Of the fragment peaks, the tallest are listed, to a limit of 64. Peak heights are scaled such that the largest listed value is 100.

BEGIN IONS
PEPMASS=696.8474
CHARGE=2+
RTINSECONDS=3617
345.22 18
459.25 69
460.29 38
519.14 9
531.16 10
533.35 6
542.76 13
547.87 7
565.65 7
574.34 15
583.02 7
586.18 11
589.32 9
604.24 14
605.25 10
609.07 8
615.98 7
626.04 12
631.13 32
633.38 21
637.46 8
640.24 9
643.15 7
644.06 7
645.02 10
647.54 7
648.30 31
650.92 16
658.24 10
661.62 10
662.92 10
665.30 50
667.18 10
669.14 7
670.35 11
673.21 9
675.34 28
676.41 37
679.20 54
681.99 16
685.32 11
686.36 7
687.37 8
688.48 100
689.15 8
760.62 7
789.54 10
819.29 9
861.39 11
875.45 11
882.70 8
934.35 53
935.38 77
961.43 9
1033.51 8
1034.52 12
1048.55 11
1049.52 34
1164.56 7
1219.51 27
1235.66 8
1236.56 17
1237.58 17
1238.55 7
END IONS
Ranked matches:
#1 [TMT6plex]-DSTASQDVANR | confident, 99%
Mods: a TMT 6/10/11-plex tag on the N-terminus | Elemental formula: C52[13C]4H94N17[15N]O23 | Calculated mass: 1391.6844 Da | Cleavages seen: 7 of 10 | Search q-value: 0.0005 | Protein match: Protein kinase C alpha type (Prkca, P05696) | Organism: Rattus norvegicus | Neutral mass: 1391.680 Da
Fragment matches: 459.25 y4, 574.34 y5, 961.43 y9, 1048.55 y10, 345.22 b1, 533.35 b3, 604.24 b4, 819.29 b6, 934.35 b7, 1033.51 b8, 685.32 y6-NH3

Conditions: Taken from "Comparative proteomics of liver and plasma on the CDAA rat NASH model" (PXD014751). The analysed material came from Rattus norvegicus. Sample details: strain: Han Wistar (RjHan:WI); time: 12 weeks on diet; diet: CDAA and CSAA animals mixed in one TMT plex. The protease used was trypsin. The mass spectrometer used was Orbitrap Fusion Lumos, with CID as the fragmentation method. The fragment scans are low resolution (about ±0.5 m/z).